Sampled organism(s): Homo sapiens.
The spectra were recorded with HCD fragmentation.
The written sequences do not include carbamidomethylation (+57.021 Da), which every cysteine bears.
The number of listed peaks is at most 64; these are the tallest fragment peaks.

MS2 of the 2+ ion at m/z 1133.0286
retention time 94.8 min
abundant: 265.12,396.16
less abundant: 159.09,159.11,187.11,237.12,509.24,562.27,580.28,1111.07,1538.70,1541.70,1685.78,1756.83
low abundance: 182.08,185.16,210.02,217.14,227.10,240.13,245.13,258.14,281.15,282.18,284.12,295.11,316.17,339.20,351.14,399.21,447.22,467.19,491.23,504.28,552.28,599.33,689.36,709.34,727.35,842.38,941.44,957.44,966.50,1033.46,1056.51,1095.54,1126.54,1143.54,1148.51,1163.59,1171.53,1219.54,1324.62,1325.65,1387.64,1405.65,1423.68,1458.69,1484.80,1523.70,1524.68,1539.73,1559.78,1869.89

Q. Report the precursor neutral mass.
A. With 1.00728 as the proton mass, (m/z − 1.00728) × 2 = 2264.043 Da.

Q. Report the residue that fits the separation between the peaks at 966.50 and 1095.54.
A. Spacing 129.04 -> glutamate (E), residue mass 129.04.

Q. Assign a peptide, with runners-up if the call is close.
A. TYMLAFDVNDEKNWGLSVY
Posterior probability: 99%
Alternative assignments: none

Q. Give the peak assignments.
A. 159.09 imm W; 159.11 internal SV-CO; 182.08 y1; 187.11 internal SV; 217.14 internal ML-CO; 237.12 a2; 240.13 internal EK-H2O; 245.13 internal ML; 258.14 internal EK; 265.12 b2; 281.15 y2; 295.11 internal YM; 316.17 internal MLA; 396.16 b3; 447.22 internal LAFD; 491.23 b4-H2O; 509.24 b4; 552.28 a5; 562.27 b5-H2O; 580.28 b5; 709.34 b6-H2O; 727.35 b6; 842.38 b7; 941.44 b8; 966.50 y8; 1095.54 y9; 1324.62 y11; 1405.65 y12-H2O; 1423.68 y12; 1523.70 b13-H2O; 1524.68 b13-NH3; 1538.70 y13; 1541.70 b13; 1685.78 y14; 1756.83 y15; 1869.89 y16